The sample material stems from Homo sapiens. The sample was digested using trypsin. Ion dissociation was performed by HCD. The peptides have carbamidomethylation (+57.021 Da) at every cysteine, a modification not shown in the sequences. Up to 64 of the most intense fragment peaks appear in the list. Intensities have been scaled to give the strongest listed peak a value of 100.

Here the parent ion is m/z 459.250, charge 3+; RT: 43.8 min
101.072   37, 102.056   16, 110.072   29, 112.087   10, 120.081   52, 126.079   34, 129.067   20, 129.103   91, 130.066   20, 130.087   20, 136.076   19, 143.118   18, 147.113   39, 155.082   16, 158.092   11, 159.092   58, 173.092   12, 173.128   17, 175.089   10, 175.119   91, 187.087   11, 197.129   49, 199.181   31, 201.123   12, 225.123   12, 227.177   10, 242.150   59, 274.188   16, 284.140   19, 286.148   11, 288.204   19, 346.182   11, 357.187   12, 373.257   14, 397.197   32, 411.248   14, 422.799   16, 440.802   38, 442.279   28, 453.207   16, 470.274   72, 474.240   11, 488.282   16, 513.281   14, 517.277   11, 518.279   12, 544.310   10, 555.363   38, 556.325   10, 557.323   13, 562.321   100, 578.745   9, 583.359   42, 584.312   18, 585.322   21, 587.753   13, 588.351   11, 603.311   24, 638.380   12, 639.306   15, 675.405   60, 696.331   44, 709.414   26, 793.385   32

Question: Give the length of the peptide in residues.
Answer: It contains 12 residues.

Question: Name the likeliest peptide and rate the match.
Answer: REAIIPGSVYDR
Certainty: 0.99

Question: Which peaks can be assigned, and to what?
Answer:
- 102.056: Imm-E
- 112.087: Imm-R-NH3
- 136.076: Imm-Y
- 158.092: y1-NH3+
- 175.119: y1+
- 286.148: b2+
- 357.187: b3+
- 397.197: y7++
- 442.279: a4+
- 453.207: y3+
- 470.274: b4+
- 555.363: a5+
- 583.359: b5+
- 639.306: y5+
- 696.331: y6+
- 793.385: y7+

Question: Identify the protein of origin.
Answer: Regulator of nonsense transcripts 1 (UPF1, Q92900), residues 949 to 960.

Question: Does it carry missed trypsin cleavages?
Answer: The number of missed sites is 1: after R1.

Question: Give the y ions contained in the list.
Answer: y1, y3, y5, y6 and y7.

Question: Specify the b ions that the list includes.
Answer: b2, b3, b4 and b5.